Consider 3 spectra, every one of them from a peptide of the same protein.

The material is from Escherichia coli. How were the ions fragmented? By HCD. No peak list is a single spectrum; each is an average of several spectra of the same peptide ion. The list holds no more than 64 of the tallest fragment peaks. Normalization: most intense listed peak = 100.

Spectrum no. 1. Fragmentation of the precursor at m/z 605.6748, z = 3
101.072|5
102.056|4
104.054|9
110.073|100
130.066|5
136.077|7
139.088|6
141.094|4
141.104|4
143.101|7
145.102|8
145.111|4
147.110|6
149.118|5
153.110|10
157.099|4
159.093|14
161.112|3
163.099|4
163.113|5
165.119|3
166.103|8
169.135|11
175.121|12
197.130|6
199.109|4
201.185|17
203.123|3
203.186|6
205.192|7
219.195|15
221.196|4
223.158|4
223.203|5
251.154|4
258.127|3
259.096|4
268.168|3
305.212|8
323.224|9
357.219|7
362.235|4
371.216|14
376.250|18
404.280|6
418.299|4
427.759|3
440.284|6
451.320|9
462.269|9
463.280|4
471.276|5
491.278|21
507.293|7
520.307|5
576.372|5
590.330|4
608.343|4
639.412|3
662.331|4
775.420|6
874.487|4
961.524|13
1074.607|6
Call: (+304.21)-GELHLSVLIENMR (99%)
Interpreted peaks: immonium E at 102.056, immonium M at 104.054, immonium H at 110.073, y1 at 175.121, internal LH-CO at 223.158, internal LH at 251.154, whole tag at 305.212, b1 at 362.235, b4++ at 371.216, b5++ at 427.759, b6-H2O++ at 462.269, a2 at 463.280, b6++ at 471.276, b2 at 491.278, a3 at 576.372, y5 at 662.331, y6 at 775.420, y7 at 874.487, y8 at 961.524, y9 at 1074.607

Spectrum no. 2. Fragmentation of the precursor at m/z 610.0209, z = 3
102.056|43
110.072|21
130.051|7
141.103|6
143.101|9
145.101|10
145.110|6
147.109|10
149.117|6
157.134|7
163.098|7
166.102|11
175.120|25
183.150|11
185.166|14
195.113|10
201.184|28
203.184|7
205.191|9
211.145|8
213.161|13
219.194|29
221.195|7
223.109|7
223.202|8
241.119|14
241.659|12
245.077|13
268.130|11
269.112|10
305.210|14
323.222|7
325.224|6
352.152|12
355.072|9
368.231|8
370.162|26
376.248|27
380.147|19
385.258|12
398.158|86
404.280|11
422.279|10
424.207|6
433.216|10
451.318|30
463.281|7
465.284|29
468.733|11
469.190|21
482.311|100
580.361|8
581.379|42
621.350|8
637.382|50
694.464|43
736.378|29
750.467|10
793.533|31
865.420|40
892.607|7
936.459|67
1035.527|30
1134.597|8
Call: (+304.21)-ASGTDEAVVLVPPIR (99%)
Interpreted peaks: immonium E at 102.056, y1 at 175.120, internal PI-CO at 183.150, internal VL-CO at 185.166, internal PP at 195.113, internal PI at 211.145, internal VL at 213.161, y4++ at 241.659, internal DE at 245.077, whole tag at 305.210, y3-NH3 at 368.231, b1 at 376.248, y3 at 385.258, b2 at 463.281, y4-NH3 at 465.284, y4 at 482.311, y5 at 581.379, b4 at 621.350, y6 at 694.464, b5 at 736.378, y7 at 793.533, b6 at 865.420, y8 at 892.607, b7 at 936.459, b8 at 1035.527, b9 at 1134.597

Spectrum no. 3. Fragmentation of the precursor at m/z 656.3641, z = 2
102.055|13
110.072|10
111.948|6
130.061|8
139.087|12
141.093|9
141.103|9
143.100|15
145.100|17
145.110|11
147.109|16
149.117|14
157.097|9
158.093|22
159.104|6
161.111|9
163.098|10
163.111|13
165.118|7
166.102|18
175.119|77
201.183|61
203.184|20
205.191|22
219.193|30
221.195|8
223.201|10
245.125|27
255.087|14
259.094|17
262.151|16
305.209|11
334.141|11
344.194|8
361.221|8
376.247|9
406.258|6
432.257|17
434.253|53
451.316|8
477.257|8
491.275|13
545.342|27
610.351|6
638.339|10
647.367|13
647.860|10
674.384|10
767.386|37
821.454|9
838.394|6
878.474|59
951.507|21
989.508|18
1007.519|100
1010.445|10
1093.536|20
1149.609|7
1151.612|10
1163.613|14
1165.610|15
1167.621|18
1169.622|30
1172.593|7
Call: (+304.21)-EGFELAVSR (99%)
Interpreted peaks: immonium E at 102.055, y1-NH3 at 158.093, y1 at 175.119, y2-NH3 at 245.125, y2 at 262.151, whole tag at 305.209, internal GFE at 334.141, y3-NH3 at 344.194, y3 at 361.221, a1 at 406.258, y4 at 432.257, b1 at 434.253, b2 at 491.275, y5 at 545.342, a3 at 610.351, b3 at 638.339, p-H2O++ at 647.367, p-NH3++ at 647.860, y6 at 674.384, b4 at 767.386, y7 at 821.454, y8 at 878.474, b6 at 951.507

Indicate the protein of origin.
Large ribosomal subunit assembly factor BipA (bipA, P0DTT0).

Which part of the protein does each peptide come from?
GELHLSVLIENMR (362-374), EGFELAVSR (376-384), ASGTDEAVVLVPPIR (548-562).

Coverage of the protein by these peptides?
Covered: 37 of 607 residues = 6%.